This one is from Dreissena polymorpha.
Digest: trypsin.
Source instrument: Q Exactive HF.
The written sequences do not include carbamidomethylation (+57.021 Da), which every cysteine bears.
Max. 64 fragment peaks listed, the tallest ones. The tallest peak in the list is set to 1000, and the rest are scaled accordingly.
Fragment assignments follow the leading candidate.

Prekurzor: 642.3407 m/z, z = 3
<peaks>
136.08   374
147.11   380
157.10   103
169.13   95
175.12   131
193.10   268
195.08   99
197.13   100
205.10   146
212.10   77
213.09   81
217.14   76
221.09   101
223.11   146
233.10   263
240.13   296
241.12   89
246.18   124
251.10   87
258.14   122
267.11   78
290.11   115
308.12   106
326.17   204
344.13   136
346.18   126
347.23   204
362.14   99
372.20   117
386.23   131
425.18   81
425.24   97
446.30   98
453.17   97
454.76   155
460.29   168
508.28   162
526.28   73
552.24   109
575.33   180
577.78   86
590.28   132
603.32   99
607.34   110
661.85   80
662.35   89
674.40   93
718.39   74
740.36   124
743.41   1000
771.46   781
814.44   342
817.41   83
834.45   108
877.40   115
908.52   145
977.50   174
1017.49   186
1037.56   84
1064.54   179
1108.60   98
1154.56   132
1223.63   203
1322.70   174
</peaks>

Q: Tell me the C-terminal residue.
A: Lysine (K)

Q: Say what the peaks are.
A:
147.11 y1 +K
246.18 y2 +V
347.23 y3 +T
446.30 y4 +V
575.33 y5 +E
674.40 y6 +V
771.46 y7 +P
386.23 y7^2
908.52 y8 +H
454.76 y8^2
1037.56 y9 +E
1108.60 y10 +A
1223.63 y11 +D
1322.70 y12 +V
661.85 y12^2
718.39 y13^2 +I
258.14 b2 +KE
603.32 b5 +TMI
817.41 b7 +VD
1017.49 b9 +AE
1154.56 b10 +H
577.78 b10^2
740.36 b13^2 +PVE
240.13 b2-H2O
241.12 b2-NH3
169.13 PV-CO internal
197.13 PV internal
205.10 TM-CO internal
233.10 TM internal
326.17 PVE internal
344.13 ETM-H2O internal
346.18 TMI internal
362.14 ETM internal
425.24 PVEV internal
453.17 DAEH internal
526.28 PVEVT internal
662.35 y12^2 13C

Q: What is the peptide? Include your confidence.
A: KETMIVDAEHPVEVTVK - very strong

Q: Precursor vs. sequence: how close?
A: The calculated m/z is 642.3398, so the error is +1.4 ppm.

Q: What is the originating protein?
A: Complement component C3 (DPMN_128616, A0A9D4H4B5), residues 64 to 80.

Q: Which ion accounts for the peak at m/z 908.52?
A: What appears at m/z 908.52 is y8, namely the last 8 residues (HPVEVTVK), charge 1+.